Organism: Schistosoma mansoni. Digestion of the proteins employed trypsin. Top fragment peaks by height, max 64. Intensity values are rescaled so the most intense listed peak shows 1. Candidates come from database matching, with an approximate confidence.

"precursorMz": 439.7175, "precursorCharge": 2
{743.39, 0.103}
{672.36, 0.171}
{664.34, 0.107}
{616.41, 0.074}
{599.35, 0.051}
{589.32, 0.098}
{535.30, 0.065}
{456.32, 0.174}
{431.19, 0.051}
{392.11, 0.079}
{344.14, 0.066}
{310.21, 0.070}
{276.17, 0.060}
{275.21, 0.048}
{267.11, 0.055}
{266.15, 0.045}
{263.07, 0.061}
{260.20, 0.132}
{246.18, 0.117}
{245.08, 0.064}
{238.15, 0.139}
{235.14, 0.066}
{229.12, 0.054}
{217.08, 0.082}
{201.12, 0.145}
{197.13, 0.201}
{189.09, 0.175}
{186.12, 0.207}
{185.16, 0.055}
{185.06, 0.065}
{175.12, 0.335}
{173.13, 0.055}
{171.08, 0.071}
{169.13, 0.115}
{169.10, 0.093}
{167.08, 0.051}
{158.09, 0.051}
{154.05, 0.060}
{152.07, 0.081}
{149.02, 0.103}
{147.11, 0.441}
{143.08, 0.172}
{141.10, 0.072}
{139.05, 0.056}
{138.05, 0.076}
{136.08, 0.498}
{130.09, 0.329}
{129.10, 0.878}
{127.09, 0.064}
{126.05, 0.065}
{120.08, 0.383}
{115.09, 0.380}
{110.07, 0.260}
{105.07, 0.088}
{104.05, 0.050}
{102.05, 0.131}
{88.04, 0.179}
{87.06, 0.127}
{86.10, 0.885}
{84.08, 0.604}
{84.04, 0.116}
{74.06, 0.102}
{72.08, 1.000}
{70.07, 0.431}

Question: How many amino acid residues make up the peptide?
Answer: 8 residues.

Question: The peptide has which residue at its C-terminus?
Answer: It is lysine (K).

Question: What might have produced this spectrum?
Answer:
#1 AAM[Oxidation]DEVVK - 99%

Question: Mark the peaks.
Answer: 72.08 imm V, 129.10 y1-H2O, 84.08 imm K-NH3, 147.11 y1, 115.09 a2, 130.09 y1-NH3, 88.04 imm D, 143.08 b2, 672.36 y6-CH4SO, 102.05 imm E, 246.18 y2, 84.04 imm E-H2O, 743.39 y7-CH4SO, 589.32 y5, 392.11 internal M[Oxidation]DE, 344.14 internal DEV, 104.05 imm M

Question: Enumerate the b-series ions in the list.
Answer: b2.

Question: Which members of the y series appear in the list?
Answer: y1, y2 and y5.